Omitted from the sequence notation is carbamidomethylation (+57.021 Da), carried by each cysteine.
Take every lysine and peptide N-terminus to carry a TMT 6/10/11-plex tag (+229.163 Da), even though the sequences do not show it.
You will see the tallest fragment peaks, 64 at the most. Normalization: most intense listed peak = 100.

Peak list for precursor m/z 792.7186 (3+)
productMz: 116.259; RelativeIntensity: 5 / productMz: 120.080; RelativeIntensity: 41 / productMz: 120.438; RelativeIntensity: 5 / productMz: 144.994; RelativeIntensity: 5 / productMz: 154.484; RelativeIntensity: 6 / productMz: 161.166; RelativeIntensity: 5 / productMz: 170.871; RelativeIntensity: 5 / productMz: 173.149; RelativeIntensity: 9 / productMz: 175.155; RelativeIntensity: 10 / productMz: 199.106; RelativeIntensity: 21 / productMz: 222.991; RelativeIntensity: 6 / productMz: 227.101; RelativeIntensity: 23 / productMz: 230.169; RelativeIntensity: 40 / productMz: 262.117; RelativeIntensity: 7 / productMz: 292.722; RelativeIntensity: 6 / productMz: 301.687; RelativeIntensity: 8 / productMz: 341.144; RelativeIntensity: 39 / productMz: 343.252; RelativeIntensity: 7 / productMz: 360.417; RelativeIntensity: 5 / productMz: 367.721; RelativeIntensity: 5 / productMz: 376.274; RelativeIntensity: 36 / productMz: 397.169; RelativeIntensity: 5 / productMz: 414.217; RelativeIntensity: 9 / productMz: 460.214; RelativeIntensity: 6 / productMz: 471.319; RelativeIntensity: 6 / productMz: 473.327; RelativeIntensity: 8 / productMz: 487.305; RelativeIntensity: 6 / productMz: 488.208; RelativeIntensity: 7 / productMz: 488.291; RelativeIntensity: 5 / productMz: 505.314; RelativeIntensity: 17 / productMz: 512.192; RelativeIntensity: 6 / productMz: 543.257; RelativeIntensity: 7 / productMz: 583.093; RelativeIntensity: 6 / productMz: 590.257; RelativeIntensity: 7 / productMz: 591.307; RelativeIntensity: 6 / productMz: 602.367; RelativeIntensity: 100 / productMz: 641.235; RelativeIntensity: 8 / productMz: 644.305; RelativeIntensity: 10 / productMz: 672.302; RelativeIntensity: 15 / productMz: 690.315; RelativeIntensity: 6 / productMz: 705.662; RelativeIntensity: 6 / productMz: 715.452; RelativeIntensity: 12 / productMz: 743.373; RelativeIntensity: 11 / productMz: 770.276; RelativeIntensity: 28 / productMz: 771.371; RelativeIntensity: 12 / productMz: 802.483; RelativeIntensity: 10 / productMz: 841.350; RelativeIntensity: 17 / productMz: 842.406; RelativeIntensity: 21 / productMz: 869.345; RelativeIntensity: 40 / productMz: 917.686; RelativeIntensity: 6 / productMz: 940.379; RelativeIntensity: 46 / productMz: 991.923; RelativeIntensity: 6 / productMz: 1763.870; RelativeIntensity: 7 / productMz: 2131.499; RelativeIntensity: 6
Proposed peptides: {"S[Phospho]DEEVAPENFFSLPEK": 0.99}
Chemical formula: C98[13C]8H161N20[15N]2O37P; Calculated mass: 2375.1340 Da; Intensity explained: 77%; Cleavages seen: 11 of 15; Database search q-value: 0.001; Protein: Proline-rich protein PRCC (PRCC, Q92733); Protein positions: 267-282; Observed mass: 2375.134 Da; Termini: one end was not made by the enzyme
Explained peaks:
602.37: y3
940.38: b6
120.08: imm(F)
869.35: b5
230.17: cleaved tag
341.14: internal PEN
376.27: y1
770.28: b4
227.10: internal PE
199.11: internal PE-CO
842.41: b6-H3PO4
841.35: a5
505.31: y2
672.30: b4-H3PO4
715.45: y4
771.37: b5-H3PO4
802.48: y5
414.22: b2-H3PO4
301.69: y3^2+
641.24: b3
543.26: b3-H3PO4
262.12: internal NF
488.21: internal PENF
487.31: y2-H2O
512.19: b2
488.29: y2-NH3
397.17: b1

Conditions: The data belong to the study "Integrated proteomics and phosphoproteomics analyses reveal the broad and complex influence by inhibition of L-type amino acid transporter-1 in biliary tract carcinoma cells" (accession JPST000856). The sample material stems from Homo sapiens. Proteins were subjected to digestion with trypsin. Run on Q Exactive.